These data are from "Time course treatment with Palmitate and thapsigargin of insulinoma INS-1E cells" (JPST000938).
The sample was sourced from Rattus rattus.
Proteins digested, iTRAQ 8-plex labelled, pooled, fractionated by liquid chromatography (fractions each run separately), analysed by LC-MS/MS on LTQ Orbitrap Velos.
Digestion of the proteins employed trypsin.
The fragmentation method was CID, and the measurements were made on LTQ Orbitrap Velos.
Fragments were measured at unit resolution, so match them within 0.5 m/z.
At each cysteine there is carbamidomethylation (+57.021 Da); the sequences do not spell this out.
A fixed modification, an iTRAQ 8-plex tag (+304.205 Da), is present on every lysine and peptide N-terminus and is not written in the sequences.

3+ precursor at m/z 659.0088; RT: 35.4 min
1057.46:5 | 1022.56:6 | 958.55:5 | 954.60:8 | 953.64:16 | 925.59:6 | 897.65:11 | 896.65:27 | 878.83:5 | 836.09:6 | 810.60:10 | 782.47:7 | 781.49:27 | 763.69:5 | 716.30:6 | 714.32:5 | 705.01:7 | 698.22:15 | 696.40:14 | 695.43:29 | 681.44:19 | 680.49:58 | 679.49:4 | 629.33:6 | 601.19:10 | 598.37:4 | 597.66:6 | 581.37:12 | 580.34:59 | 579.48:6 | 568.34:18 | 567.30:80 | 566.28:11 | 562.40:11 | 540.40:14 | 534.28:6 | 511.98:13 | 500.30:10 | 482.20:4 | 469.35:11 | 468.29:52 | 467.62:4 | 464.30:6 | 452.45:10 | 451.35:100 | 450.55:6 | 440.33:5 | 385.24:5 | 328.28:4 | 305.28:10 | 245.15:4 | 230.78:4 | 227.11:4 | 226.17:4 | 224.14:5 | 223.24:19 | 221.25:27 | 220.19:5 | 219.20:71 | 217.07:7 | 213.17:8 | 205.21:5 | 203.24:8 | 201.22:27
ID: YVLTDGPDDDEK, probability 0.99
Modified residues: only the fixed ones
Elemental formula: C72[13C]14H135N19[15N]2O31
Precursor mass error: +0.1 ppm
Bonds covered: 9 of 11
Observed mass: 1974.005 Da
Peaks accounted for:
226.17,y(1)++
440.33,a(1)
451.35,y(1)
452.45,y(1) iso1
468.29,b(1)
469.35,b(1) iso1
511.98,y(6)++
540.40,y(7)++
562.40,y(2)-H2O
567.30,b(2)
568.34,b(2) iso1
580.34,y(2)
581.37,y(2) iso1
680.49,b(3)
681.44,b(3) iso1
695.43,y(3)
696.40,y(3) iso1
698.22,b(10)++
705.01,y(10)++
781.49,b(4)
782.47,b(4) iso1
896.65,b(5)
897.65,b(5) iso1
953.64,b(6)
954.60,b(6) iso1
1022.56,y(6)